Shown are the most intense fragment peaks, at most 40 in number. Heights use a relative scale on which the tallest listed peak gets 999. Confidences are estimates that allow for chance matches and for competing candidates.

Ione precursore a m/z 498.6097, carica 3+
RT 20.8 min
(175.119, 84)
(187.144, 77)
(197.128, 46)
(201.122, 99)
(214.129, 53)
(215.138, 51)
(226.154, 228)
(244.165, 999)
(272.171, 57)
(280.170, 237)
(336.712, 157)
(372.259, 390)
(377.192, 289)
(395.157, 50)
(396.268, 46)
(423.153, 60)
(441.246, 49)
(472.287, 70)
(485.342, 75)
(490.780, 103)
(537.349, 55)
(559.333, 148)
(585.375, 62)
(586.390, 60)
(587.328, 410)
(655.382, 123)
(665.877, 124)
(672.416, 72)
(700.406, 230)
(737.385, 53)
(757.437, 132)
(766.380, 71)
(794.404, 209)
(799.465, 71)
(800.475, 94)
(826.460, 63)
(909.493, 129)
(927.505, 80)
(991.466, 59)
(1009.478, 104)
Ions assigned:
244.165: y2+
372.259: y3+
485.342: y4+
586.390: y5+
737.385: y6+
794.404: y7+
665.877: y12++
377.192: b3+
587.328: b5+
700.406: b6+
757.437: b7+
1009.478: b9+
226.154: y2-H2O+
991.466: b9-H2O+
559.333: a5+
672.416: a6+
187.144: int TI-CO
197.128: int TI-H2O
214.129: int GR
215.138: int TI
423.153: int LGC[Trioxidation]T
Potential peptides:
- YGRPLLGC[Trioxidation]TIKPK 0.90
Formula: C66H112N18O19S; Calculated monoisotopic mass: 1492.8072 Da; Order not fixed by the main ion series: G2-R3, P4-L5, P12-K13

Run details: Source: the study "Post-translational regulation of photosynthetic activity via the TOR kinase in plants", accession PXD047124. The biological material was derived from Nicotiana benthamiana. Experimental condition: material: leaf; treatment: biotin labelling; extract: streptavidin enrichment of biotinylated proteins. Protein cleavage by trypsin. Recorded with HCD fragmentation (instrument: Q Exactive).